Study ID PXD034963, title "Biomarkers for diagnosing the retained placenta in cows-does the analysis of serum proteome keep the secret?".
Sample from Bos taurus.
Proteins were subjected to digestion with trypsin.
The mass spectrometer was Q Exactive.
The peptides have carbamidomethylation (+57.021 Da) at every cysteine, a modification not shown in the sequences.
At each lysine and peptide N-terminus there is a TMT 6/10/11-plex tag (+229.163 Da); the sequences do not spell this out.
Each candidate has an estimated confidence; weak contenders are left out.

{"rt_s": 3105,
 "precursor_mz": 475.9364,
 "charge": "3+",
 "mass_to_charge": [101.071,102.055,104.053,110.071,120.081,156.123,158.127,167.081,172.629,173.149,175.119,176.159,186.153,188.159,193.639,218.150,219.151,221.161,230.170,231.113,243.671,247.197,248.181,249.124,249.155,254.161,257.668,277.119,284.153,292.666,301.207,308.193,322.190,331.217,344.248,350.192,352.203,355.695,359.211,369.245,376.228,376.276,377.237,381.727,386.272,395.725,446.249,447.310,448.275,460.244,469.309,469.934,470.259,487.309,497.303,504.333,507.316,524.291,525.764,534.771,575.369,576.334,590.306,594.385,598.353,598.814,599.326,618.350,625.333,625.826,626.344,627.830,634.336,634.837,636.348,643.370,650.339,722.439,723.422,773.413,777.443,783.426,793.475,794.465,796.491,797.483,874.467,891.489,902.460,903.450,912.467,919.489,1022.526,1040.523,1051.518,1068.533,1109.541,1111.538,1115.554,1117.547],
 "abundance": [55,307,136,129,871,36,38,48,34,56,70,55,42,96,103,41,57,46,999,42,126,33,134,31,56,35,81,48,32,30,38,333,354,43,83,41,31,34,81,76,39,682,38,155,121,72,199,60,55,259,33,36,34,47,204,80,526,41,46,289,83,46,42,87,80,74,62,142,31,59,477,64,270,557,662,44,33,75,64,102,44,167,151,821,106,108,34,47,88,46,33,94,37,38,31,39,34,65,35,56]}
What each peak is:
| m/z | ion |
|---|---|
| 101.07 | imm Q |
| 102.06 | imm E |
| 104.05 | imm M |
| 120.08 | imm F |
| 193.64 | b1^2 |
| 230.17 | tag ion |
| 249.12 | int(EF-28) |
| 249.16 | b2-17^2 |
| 254.16 | y2^2 |
| 257.67 | b2^2 |
| 277.12 | int(EF) |
| 322.19 | b3^2 |
| 376.28 | y1 |
| 386.27 | b1 |
| 395.73 | b4^2 |
| 460.24 | b5^2 |
| 469.93 | precursor-18^3 |
| 470.26 | precursor-17^3 |
| 497.30 | b2-17 |
| 507.32 | y2 |
| 525.76 | b6^2 |
| 618.35 | y3-18 |
| 626.34 | b3-17 |
| 636.35 | y3 |
| 643.37 | b3 |
| 773.41 | b4-17 |
| 783.43 | y4 |
| 891.49 | a5 |
| 902.46 | b5-17 |
| 912.47 | y5 |
| 919.49 | b5 |
| 1022.53 | y6-18 |
| 1040.52 | y6 |
Best hit: RQEFEMK
Confidence: confident
Runners-up: none
PTMs: only the fixed ones; Chemical formula: C57[13C]8H106N14[15N]2O17S; Monoisotopic mass: 1424.7852 Da; Share of listed intensity explained: 53%; Bonds covered: 6 of 6; Protein match: Alpha-2-macroglobulin (A2M, Q7SIH1); Protein's organism: Bos taurus; Precursor neutral mass: 1424.787 Da; Residues whose order the peaks leave open: none